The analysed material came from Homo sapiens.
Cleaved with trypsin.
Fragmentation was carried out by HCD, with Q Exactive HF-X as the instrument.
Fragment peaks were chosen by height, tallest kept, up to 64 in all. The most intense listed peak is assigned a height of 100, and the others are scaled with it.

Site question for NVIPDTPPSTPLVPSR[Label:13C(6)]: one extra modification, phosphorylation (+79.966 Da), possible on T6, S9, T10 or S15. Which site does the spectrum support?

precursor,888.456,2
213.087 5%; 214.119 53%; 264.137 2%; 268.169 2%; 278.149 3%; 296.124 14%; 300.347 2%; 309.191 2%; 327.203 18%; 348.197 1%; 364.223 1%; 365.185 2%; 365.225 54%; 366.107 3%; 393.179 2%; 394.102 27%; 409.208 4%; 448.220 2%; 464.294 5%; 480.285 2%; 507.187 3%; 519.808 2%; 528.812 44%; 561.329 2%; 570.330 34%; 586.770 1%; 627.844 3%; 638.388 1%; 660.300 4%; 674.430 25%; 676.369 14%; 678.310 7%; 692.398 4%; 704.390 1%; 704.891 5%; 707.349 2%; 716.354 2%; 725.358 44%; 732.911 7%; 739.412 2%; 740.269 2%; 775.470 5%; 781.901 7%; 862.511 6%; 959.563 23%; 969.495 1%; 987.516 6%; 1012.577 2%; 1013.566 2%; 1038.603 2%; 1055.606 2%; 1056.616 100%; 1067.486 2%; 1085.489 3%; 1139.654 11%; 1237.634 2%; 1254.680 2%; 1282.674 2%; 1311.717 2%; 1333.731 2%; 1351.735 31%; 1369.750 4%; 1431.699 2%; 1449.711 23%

The site that agrees with y10 2+ at 528.812, y9 at 959.563 and y10 at 1056.616 is T6 and not S9. Supporting ion data: y10 2+ at 528.812, y9 at 959.563 and y10 at 1056.616. Fit: T6, not T10. There is a fit between y3 at 365.225, y10 2+ at 528.812 and y10 at 1056.616 and T6, and none between y3 at 365.225, y10 2+ at 528.812 and y10 at 1056.616 and S15. The site is T6, and the peptide is written NVIPDT[Phospho]PPSTPLVPSR[Label:13C(6)].

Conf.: 99%
Assignments:
268.169 y2
365.225 y3
464.294 y4
674.430 y6
775.470 y7
862.511 y8
959.563 y9
480.285 y9 2+
1056.616 y10
528.812 y10 2+
1237.634 y11
1449.711 y13
725.358 y13 2+
781.901 y14 2+
214.119 b2
327.203 b3
348.197 y3-NH3
1038.603 y10-H2O
519.808 y10-H2O 2+
1139.654 y11-H3PO4
570.330 y11-H3PO4 2+
1254.680 y12-H3PO4
627.844 y12-H3PO4 2+
1351.735 y13-H3PO4
1431.699 y13-H2O
676.369 y13-H3PO4 2+
716.354 y13-H2O 2+
732.911 y14-H3PO4 2+
309.191 b3-H2O
213.087 int. PD
394.102 int. PDT[Phospho]
507.187 int. IPDT[Phospho]